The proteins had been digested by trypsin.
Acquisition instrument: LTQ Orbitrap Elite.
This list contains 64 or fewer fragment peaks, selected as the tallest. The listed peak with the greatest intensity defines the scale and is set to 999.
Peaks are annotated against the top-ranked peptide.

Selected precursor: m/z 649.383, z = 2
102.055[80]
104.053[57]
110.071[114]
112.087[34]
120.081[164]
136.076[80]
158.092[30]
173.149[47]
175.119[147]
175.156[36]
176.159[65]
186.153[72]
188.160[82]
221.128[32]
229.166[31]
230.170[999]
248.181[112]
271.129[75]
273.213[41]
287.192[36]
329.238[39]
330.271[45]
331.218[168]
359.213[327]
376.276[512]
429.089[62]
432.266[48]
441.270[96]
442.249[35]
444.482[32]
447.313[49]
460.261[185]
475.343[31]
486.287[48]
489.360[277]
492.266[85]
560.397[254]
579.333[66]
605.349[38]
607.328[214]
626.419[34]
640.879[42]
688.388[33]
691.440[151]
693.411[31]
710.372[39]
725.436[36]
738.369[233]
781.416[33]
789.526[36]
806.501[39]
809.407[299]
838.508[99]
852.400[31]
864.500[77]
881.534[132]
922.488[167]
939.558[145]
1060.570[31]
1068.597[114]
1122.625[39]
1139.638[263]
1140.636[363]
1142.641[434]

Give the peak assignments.
y1 +K(tmt)	376.28
y2 +L	489.36
y3 +A	560.40
y4 +M	691.44
y5 +F	838.51
y6 +T	939.56
b1 +(tmt)-E	359.21
b2 +T	460.26
b3 +F	607.33
b4 +M	738.37
b5 +A	809.41
b6 +L	922.49
b2-H2O	442.25
a1	331.22
a2	432.27
a3	579.33
a4	710.37
a5	781.42
imm E	102.06
imm M	104.05
imm F	120.08
intact tag	230.17

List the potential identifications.
(tmt)-ETFMALK(tmt)
Assignment confidence: 99%
Runners-up: -

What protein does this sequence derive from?
Caspase-3 (Casp3, P55213), residues 76 to 82.

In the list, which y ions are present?
y1, y2, y3, y4, y5 and y6.